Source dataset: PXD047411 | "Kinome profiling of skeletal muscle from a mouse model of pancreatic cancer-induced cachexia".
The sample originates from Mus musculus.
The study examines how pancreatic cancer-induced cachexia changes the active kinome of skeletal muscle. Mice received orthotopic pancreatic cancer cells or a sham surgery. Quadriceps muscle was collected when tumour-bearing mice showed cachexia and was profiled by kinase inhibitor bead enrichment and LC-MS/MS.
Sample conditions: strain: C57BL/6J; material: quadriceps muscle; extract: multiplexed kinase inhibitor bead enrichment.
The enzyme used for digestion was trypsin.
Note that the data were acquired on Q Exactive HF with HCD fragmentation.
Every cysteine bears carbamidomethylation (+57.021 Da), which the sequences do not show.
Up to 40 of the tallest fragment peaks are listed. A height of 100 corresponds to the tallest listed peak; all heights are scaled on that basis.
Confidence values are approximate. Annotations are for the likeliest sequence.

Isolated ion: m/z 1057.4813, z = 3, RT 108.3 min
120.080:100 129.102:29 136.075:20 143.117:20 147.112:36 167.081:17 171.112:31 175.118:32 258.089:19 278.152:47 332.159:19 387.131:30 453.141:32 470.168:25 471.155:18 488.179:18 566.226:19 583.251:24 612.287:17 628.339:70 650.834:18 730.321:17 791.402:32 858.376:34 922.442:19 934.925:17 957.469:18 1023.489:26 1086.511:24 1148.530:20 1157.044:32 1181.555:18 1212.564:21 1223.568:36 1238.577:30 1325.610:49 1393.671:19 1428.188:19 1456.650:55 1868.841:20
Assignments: nothing assigned
Top candidate: unassigned
Observed mass: 3169.422 Da